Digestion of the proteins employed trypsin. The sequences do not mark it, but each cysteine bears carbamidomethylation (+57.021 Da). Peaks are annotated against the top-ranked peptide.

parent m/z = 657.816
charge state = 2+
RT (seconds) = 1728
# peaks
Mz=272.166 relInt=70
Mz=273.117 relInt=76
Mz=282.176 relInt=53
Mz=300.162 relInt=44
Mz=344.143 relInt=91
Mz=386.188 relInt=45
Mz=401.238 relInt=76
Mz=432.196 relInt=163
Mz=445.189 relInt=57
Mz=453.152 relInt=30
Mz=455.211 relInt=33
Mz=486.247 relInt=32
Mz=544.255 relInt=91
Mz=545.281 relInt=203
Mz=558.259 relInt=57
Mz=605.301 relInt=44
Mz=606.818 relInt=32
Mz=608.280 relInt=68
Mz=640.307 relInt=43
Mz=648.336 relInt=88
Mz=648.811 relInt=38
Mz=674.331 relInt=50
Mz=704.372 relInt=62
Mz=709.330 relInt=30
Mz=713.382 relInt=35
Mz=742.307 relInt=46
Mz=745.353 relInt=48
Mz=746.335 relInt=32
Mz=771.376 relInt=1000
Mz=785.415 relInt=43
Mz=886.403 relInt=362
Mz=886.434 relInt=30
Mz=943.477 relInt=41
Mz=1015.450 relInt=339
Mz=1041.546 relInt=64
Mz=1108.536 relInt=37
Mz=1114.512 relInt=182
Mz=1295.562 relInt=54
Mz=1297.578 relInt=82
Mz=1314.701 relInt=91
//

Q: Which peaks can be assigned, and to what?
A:
ion	m/z
y2 +PR	272.166
y3 +C	432.196
y4 +L	545.281
y5 +E	674.331
y6 +P	771.376
y6^2	386.188
y7 +D	886.403
y8 +E	1015.450
y9 +V	1114.512
y10^2 +T	608.280
b5	544.255
b3-H2O	282.176
p-H2O^2	648.811
int VED	344.143
int TVED	445.189
int DPEL	455.211

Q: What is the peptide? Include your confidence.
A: {"VTVEDPELCPR": "confident, 99%"}